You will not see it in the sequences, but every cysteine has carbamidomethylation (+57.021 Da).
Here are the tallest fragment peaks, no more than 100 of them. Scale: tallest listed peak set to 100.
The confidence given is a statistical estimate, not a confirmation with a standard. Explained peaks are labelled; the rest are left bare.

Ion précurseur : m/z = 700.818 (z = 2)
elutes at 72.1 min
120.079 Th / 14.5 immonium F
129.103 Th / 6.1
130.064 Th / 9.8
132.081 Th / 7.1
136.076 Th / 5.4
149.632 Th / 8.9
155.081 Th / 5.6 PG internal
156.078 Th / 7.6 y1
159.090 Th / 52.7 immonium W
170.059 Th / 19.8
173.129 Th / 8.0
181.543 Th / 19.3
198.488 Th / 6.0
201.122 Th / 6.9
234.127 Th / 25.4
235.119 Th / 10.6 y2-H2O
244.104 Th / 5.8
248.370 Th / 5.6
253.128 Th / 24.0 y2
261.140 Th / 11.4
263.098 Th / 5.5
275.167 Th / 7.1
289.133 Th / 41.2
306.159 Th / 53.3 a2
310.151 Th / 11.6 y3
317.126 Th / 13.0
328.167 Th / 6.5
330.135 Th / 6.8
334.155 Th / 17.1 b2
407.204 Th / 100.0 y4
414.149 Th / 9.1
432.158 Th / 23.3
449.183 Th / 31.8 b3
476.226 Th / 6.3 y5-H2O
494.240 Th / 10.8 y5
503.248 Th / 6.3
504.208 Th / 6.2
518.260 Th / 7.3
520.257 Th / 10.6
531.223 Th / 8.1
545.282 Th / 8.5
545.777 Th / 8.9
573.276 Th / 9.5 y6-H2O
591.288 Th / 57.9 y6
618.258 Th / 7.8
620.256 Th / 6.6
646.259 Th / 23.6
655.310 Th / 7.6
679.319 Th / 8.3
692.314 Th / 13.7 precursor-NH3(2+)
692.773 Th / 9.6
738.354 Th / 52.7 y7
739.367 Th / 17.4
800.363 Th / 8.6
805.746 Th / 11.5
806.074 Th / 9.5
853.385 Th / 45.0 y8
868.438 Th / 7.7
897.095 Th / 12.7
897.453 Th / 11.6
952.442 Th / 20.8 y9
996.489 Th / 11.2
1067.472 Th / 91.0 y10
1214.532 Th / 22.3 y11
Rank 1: WFDVDFPSPGPH (confidence 0.99)
Chemical formula: C68H85N15O18
Intensity explained: 58%
Bond coverage: 11 of 11
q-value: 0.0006
Neutral mass: 1399.621 Da
Order not shown by the fragments: none

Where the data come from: Sample from Homo sapiens. Digestion protease: trypsin. The fragmentation method was HCD, and the measurements were made on Orbitrap Eclipse.